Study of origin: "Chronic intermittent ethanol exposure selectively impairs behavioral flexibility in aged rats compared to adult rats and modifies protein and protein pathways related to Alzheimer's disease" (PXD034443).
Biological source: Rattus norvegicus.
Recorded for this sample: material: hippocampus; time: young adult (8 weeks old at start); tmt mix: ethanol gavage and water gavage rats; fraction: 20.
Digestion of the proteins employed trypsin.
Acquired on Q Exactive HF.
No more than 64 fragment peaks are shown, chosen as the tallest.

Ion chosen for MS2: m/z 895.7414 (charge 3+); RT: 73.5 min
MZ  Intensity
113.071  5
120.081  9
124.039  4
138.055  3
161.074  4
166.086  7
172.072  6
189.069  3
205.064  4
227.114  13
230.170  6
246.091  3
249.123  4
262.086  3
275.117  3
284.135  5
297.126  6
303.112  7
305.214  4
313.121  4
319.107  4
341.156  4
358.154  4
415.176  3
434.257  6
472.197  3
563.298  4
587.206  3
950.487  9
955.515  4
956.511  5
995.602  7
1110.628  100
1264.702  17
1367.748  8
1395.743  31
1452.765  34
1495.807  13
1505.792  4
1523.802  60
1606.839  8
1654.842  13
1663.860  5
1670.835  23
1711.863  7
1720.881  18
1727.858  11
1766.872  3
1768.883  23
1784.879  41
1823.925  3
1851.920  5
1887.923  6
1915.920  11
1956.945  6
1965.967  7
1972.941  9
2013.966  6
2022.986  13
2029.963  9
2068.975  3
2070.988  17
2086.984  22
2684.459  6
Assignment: (+304.21)-EEK(+304.21)DPGMGAMGGM(+15.99)GGGMGGGMF
Conf.: 50%
Not ruled out: (+304.21)-EEK(+304.21)DPGMGAM(+15.99)GGMGGGMGGGMF - 40%; (+304.21)-EEK(+304.21)DPGMGAMGGMGGGM(+15.99)GGGMF - 5%
Same sequence; the site is what is uncertain.
From protein: 60 kDa heat shock protein, mitochondrial (Hspd1, P63039)
Position in protein: 552-573
Fragment assignments (best match): b4 = 1110.63 | b9 = 1523.80 | b8 = 1452.77 | b7 = 1395.74 | b12 = 1768.88 | b16 = 2086.98 | b6 = 1264.70 | a9 = 1495.81 | b16-CH4SO = 2022.99 | b10 = 1654.84 | b13 = 1915.92 | Imm-F = 120.08 | b15 = 2029.96 | b14 = 1972.94 | a7 = 1367.75 | internal GGGM = 303.11 | b11 = 1711.86 | b15-CH4SO = 1965.97 | b3 = 995.60 | y1 = 166.09 | internal GGG = 172.07 | a13 = 1887.92 | b1 = 434.26 | y2 = 297.13 | b13-CH4SO = 1851.92 | internal GGM(+15.99)G = 319.11 | b2 = 563.30 | internal GM-CO = 161.07 | tag ion = 305.21 | internal GM(+15.99) = 205.06 | b9-H2O = 1505.79 | internal GGM(+15.99) = 262.09 | internal GM = 189.07 | internal GMG = 246.09 | b16-H2O = 2068.98